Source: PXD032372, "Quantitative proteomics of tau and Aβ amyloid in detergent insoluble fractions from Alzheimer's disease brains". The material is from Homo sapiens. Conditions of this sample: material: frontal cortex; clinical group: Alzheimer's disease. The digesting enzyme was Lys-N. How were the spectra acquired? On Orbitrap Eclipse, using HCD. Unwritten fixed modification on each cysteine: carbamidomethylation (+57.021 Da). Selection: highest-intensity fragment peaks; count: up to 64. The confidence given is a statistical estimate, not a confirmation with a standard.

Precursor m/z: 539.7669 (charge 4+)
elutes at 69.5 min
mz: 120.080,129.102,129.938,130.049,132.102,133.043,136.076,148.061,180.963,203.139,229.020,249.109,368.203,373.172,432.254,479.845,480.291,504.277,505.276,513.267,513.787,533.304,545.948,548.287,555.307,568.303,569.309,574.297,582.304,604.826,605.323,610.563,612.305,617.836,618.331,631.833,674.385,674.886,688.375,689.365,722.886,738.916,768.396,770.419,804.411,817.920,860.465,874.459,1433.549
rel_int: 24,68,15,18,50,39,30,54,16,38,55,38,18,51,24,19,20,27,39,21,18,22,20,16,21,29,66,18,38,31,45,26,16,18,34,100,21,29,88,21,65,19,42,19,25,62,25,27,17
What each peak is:
y1 +E 148.061
y2 +T 249.109
b3 +KED 373.172
b14++ 817.920
b15++ +L 874.459
y1-H2O 130.049
immonium F 120.080
immonium C(cam) 133.043
immonium Y 136.076
Hits: {"KEDPRSFYERGVAVLCTE": "90%"}
Mods: only the fixed ones; Chemical formula: C93H146N26O31S; Monoisotopic mass: 2155.0368 Da; Mass error: +0.8 ppm; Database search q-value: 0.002; Precursor neutral mass: 2155.038 Da; Residues the ladder does not order: K1-D3, P4-V14